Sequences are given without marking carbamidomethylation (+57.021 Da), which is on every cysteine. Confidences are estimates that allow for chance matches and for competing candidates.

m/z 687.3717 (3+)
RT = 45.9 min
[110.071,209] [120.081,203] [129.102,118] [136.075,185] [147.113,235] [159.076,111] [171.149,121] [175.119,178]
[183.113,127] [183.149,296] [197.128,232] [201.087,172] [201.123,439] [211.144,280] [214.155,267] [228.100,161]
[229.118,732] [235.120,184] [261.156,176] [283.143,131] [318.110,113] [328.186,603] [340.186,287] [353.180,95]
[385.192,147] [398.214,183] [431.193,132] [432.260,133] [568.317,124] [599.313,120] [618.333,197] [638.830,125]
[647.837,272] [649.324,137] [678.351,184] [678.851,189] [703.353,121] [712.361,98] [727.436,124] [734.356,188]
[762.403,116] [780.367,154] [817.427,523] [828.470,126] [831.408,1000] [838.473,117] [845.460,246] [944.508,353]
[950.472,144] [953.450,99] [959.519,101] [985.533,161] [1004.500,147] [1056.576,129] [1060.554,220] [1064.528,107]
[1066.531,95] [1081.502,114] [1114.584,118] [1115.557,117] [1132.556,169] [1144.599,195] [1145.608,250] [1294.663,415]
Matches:
#1 IDVVPIEPHTMFLGIHGGK | very high
Modified residues: none; Chemical formula: C95H150N24O25S; Calculated mass: 2059.0925 Da; Cleavages seen: 13 of 18; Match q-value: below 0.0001; From protein: Interleukin-1 receptor antagonist protein (IL1RN, O77482); Location: 69-87; Protein's organism: Bos taurus; Measured neutral mass: 2059.093 Da; Order not shown by the fragments: I1-D2, P5-I6, F12-L13, G14-I15
Fragment matches: 110.071 -> imm(H), 120.081 -> imm(F), 129.102 -> y1-H2O, 147.113 -> y1, 201.123 -> a2, 229.118 -> b2, 261.156 -> y3, 328.186 -> b3, 340.186 -> internal PIE, 398.214 -> y4, 568.317 -> y6, 599.313 -> y11^2, 638.830 -> y12-H2O^2, 647.837 -> y12^2, 703.353 -> y13-H2O^2, 712.361 -> y13^2, 817.427 -> y15^2, 828.470 -> y8, 959.519 -> y9, 1060.554 -> y10, 1294.663 -> y12

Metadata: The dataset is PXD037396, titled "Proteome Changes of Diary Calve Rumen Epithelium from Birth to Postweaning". Sample origin: Bos taurus. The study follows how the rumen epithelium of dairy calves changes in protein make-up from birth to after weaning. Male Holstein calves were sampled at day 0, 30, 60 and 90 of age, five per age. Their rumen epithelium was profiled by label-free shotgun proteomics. Sample details: strain: Holstein; material: rumen epithelium. Protease used: trypsin. Which instrument and fragmentation? Q Exactive HF and HCD.